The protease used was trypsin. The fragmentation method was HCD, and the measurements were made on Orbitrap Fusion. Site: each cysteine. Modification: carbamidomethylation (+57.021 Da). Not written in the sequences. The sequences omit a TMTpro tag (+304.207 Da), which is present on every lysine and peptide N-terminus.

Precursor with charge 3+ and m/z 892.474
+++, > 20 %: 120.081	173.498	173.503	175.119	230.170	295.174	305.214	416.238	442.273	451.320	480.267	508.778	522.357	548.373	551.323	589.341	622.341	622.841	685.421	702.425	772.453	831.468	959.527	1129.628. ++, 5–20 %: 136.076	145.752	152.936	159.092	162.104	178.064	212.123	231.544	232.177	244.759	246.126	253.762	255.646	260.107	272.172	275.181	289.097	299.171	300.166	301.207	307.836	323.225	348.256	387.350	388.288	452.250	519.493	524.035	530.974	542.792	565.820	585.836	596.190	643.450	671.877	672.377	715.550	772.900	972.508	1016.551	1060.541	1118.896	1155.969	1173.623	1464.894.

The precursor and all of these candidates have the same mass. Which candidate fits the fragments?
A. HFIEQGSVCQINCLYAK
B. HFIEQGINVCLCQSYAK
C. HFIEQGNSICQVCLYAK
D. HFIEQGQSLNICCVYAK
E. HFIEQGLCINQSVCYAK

B. How many b and y ions match? 13 for A, 19 for B, 13 for C, 13 for D and 14 for E.

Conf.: fairly high, 90%
Fragment assignments: y1 (451.320) | b6^2+ (508.778) | b2 (589.341) | y2 (522.357) | b1 (442.273) | y4 (772.453) | b4 (831.468) | b5^2+ (480.267) | b8^2+ isotope (622.841) | b8^2+ (622.341) | cleaved tag (305.214) | immonium F (120.081) | y3 (685.421) | b4^2+ (416.238) | b7 (1129.628) | b5 (959.527) | b3 (702.425) | b2^2+ (295.174) | b9^2+ isotope (672.377) | b9^2+ (671.877) | y7 (1173.623) | b6 (1016.551) | immonium Y (136.076) | internal-CQ (289.097) | y6 (1060.541) | internal-QGI (299.171) | internal-VC (260.107)